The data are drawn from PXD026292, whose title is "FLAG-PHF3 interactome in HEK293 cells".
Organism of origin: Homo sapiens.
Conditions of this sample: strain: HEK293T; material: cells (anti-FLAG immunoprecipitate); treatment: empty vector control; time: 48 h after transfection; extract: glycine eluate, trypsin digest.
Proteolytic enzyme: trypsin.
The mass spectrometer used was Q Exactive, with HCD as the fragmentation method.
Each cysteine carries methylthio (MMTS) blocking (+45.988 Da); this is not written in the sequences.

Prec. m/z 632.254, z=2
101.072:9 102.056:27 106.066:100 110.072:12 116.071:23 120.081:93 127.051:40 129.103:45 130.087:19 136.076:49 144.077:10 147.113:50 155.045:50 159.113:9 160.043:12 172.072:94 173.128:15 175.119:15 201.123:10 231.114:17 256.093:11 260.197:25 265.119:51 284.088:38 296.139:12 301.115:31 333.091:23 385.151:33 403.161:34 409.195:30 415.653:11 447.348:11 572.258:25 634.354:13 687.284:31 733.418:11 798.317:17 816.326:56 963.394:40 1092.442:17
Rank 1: GNEFEDYCLK [99%]
Modifications: only the fixed ones
Chemical formula: C54H78N12O19S2
Cleavages seen: 8 of 9
From protein: Probable ATP-dependent RNA helicase DDX6 (DDX6, P26196)
Location: 95-104
Observed mass: 1262.493 Da
Peak identities:
m/z 102.056: Imm-E
m/z 120.081: Imm-F
m/z 129.103: y1-H2O
m/z 130.087: y1-NH3
m/z 136.076: Imm-Y
m/z 144.077: a2
m/z 147.113: y1
m/z 155.045: b2-NH3
m/z 172.072: b2
m/z 260.197: y2
m/z 284.088: b3-NH3
m/z 301.115: b3
m/z 409.195: y3
m/z 572.258: y4
m/z 687.284: y5
m/z 798.317: y6-H2O
m/z 816.326: y6
m/z 963.394: y7
m/z 1092.442: y8